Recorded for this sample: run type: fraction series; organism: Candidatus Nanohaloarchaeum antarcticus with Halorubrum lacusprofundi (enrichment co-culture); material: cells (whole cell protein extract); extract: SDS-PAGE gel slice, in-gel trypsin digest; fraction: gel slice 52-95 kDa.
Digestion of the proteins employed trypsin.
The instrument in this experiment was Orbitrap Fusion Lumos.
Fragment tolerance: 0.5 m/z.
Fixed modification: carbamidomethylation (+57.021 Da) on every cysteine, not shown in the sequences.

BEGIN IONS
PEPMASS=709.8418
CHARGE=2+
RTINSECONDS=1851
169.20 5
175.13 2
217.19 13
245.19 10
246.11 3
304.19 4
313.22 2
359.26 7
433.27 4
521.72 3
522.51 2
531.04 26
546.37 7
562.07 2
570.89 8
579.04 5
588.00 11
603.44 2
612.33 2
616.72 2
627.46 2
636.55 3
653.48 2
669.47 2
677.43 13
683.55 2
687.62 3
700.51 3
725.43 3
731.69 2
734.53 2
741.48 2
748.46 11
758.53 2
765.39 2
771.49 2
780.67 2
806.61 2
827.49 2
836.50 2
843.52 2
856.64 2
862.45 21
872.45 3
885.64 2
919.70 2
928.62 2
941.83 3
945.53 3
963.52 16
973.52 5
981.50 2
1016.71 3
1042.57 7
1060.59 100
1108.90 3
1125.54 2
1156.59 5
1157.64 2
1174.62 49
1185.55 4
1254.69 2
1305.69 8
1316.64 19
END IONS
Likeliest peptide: IMNPTNAMLEER
Estimated probability: 99%
Elemental formula: C58H99N17O20S2
Theoretical neutral mass: 1417.6694 Da
Share of listed intensity explained: 71%
Cleavages seen: 10 of 11
Neutral mass: 1417.669 Da
Residues whose order the peaks leave open: E11-R12
Assigned peaks: a(2) (217.19), b(2) (245.19), y(2) (304.19), b(3) (359.26), y(3) (433.27), y(9)++ (531.04), y(4) (546.37), y(10)++ (588.00), y(5) (677.43), b(7)-NH3 (725.43), y(6) (748.46), y(7) (862.45), y(8)-H2O (945.53), y(8) (963.52), y(9)-H2O (1042.57), y(9) (1060.59), y(10)-H2O (1156.59), y(10) (1174.62), y(11) (1305.69)